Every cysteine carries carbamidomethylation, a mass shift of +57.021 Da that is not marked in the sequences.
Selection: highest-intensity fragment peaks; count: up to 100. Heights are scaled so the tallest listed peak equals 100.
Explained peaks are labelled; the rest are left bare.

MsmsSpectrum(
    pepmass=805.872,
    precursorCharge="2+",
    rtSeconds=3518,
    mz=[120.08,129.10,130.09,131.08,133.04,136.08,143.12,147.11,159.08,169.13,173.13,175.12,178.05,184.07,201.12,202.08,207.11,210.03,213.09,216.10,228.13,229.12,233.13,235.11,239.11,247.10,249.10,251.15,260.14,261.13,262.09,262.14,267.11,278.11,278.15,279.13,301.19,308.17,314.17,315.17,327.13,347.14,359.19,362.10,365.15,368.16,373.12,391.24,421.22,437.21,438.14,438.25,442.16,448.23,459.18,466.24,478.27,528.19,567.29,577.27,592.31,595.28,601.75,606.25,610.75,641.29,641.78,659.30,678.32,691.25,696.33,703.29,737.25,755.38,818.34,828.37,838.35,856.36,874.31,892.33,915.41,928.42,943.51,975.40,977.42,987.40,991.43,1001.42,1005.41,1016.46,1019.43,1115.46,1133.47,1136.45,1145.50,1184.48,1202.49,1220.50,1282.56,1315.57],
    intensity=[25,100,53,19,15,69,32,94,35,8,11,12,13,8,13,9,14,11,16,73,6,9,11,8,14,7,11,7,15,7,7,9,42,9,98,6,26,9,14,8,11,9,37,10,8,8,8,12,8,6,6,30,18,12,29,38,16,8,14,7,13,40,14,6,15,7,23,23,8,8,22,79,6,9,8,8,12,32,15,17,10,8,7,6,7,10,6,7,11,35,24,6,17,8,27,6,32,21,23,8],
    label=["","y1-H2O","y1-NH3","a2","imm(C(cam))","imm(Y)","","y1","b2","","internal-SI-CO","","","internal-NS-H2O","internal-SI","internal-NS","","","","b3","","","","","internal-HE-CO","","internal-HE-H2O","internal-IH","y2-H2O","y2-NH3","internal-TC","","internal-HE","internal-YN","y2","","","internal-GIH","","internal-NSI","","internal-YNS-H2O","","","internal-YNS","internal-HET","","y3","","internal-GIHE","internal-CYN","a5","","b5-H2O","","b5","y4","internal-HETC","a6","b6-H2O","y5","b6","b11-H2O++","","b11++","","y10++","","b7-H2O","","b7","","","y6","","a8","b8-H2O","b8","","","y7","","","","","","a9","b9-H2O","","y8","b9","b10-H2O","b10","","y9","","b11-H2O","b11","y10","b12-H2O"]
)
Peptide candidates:
#1 SAGIHETCYNSIMK - 99%
PTMs: only the fixed ones
Monoisotopic mass: 1609.7229 Da
Observed mass: 1609.729 Da

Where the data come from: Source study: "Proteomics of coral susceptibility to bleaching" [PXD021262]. Coral tissue and skeleton crushed, sonicated in 6 M urea, reduced (TCEP), alkylated (IAA), trypsin digested, C18 desalted with PRTC standard; 90 min 5–35% acetonitrile gradient on 40 cm C18 column, Q Exactive HF, DDA. The sample: organism: Montipora capitata; material: coral tissue and skeletal matrix. Proteins were proteolysed with trypsin. Peptides were fragmented with HCD.